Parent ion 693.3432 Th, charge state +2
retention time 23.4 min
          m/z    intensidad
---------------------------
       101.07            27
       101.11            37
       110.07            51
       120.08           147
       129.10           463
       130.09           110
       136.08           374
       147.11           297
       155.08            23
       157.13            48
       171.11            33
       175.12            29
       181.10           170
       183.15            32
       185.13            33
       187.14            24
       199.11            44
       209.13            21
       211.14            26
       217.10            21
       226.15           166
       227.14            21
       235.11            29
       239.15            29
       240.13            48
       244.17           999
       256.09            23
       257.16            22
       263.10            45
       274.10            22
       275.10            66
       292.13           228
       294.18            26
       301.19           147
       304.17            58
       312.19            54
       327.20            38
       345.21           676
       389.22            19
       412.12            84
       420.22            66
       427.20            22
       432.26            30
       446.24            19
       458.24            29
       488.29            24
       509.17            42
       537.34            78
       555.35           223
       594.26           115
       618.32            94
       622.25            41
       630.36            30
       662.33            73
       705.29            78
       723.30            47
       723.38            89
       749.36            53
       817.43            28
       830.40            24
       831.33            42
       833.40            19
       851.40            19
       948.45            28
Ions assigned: 147.11 is y1 +K | 244.17 is y2 +P | 345.21 is y3 +T | 555.35 is y5 +PL | 292.13 is b2 +YQ | 420.22 is b3 +K | 831.33 is b6 +PYC(triox) | 129.10 is y1-H2O | 130.09 is y1-NH3 | 226.15 is y2-H2O | 227.14 is y2-NH3 | 327.20 is y3-H2O | 537.34 is y5-H2O | 851.40 is y7-H2O | 948.45 is y8-H2O | 275.10 is b2-NH3 | 662.33 is b5-H2O | 171.11 is int TP-CO | 181.10 is int TP-H2O | 183.15 is int PL-CO | 199.11 is int TP | 211.14 is int PL | 257.16 is int QK | 294.18 is int PLT-H2O | 312.19 is int PLT | 389.22 is int KPY | 412.12 is int PYC(triox) | 509.17 is int PYC(triox)P | 622.25 is int PYC(triox)PL | 723.30 is int PYC(triox)PLT | 101.07 is Q immonium | 101.11 is K immonium | 136.08 is Y immonium
Proposed peptide: YQKPYC(triox)PLTPK (confidence 0.90)
Formula: C63H96N14O19S
Precursor error: +1.6 ppm
Explained intensity: 76%
Backbone bonds with an ion: 6 of 10
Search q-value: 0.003
Source protein: Acetylornithine aminotransferase (argD, A3DGK8)
Protein positions: 155-165
Organism: Acetivibrio thermocellus
Residues the ladder does not order: Y1-Q2, P4-C6, P7-L8

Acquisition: Sample conditions: organism: SEM1b microbial consortium (Ruminiclostridium thermocellum, Coprothermobacter proteolyticus, Methanothermobacter thermautotrophicus and others); material: cells from culture; medium: spruce cellulose medium; time: 23 h. The sample was digested using trypsin. Spectra were acquired by HCD fragmentation; the instrument was Q Exactive.